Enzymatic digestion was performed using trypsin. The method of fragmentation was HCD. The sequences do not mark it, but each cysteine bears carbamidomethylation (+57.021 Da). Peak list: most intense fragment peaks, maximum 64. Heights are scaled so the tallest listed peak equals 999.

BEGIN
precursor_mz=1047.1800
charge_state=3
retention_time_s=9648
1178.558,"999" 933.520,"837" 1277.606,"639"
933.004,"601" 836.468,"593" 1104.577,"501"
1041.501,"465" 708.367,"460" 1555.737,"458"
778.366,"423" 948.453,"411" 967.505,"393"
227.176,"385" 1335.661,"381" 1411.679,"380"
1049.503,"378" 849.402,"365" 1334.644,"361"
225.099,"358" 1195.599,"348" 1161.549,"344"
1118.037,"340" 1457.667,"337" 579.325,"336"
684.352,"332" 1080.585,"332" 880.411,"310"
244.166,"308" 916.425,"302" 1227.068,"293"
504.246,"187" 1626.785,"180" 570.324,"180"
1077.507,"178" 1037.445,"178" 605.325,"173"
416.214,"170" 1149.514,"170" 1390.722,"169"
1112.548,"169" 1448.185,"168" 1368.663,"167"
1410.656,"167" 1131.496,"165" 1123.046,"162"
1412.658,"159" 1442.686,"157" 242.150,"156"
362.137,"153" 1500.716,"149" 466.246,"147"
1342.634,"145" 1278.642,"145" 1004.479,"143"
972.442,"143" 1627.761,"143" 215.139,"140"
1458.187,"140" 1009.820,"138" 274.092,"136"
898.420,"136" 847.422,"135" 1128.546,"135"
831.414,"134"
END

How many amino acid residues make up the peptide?
Number of residues: 29.

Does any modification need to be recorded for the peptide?
No reportable modification.

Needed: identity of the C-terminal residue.
Arginine (R).

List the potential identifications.
- LLTEMVMSHSQGGAAAGSSEDLMKELYQR, 90%

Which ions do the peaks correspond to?
mz,ion
227.176,b2
362.137,int(TEM)
466.246,y3
579.325,y4
708.367,y5
778.366,y13++
836.468,y6
849.402,y15++
967.505,y7
1041.501,precursor-NH3+++
1049.503,y20++
1080.585,y8
1118.037,y21++
1161.549,y22++
1195.599,y9
1227.068,y23++
1410.656,b27-NH3++
1411.679,y11
1442.686,b14
1448.185,y27-H2O++
1555.737,y13
1626.785,y14

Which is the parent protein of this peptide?
ADP-ribosylation factor-binding protein GGA1 (GGA1, Q9UJY5), residues 227 to 255.

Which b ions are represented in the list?
b2 and b14.

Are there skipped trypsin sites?
1, after K24.

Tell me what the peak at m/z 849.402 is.
The identity of the m/z 849.402 peak is y15++: the last 15 residues (AAGSSEDLMKELYQR), charge 2+.